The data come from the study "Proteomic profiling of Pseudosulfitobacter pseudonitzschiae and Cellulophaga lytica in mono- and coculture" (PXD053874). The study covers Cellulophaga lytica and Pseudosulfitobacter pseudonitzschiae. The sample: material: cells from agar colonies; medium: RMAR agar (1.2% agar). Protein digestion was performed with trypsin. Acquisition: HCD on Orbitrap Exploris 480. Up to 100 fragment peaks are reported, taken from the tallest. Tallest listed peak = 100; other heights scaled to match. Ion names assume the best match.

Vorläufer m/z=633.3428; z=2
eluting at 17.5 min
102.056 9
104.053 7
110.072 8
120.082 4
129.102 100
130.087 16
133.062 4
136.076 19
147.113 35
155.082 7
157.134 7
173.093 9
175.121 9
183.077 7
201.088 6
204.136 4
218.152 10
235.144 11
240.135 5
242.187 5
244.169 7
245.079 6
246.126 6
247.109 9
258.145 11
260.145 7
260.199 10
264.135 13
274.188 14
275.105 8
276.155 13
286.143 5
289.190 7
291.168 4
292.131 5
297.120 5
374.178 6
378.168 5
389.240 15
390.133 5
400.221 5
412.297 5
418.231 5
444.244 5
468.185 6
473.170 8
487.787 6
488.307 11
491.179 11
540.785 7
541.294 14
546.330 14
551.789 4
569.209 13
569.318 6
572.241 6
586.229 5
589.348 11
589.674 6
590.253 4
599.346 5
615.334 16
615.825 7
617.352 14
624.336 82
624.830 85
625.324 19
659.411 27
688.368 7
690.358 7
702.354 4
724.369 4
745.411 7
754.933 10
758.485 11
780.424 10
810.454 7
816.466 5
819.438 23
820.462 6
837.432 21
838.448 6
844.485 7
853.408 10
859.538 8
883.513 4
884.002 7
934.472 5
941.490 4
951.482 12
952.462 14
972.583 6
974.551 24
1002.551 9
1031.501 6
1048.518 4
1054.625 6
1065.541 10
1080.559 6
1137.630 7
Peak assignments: y(1)+ +K at 147.113; y(2)+ +A at 218.152; y(3)+ +A at 289.190; y(4)+ +E at 418.231; y(5)+ +K at 546.330; y(6)+ +L at 659.411; y(7)+ +V at 758.485; y(8)+ +T at 859.538; y(9)+ +D at 974.551; y(9)++ at 487.787; y(10)+ +Y at 1137.630; y(10)++ at 569.318; b(2)+ +QY at 292.131; b(9)+ at 1048.518; y(1)-H2O+ at 129.102; y(1)-NH3+ at 130.087; y(4)-H2O+ at 400.221; b(2)-NH3+ at 275.105; b(3)-NH3+ at 390.133; b(4)-NH3+ at 491.179; b(5)-NH3+ at 590.253; b(6)-H2O+ at 702.354; b(9)-NH3+ at 1031.501; b(10)-NH3++ at 551.789; a(2)+ at 264.135; prec-H2O++ at 624.336; prec-NH3++ at 624.830; imm E at 102.056; imm Y at 136.076
Ranked matches:
* QYDTVLKEAAK	99%
PTMs: none | Elemental formula: C56H92N14O19 | Precursor mass error: +3.7 ppm | Intensity explained: 48% | Cleavages seen: 10 of 10 | From protein: Redoxin domain protein (Celly_2267, F0RG96) | Organism: Cellulophaga lytica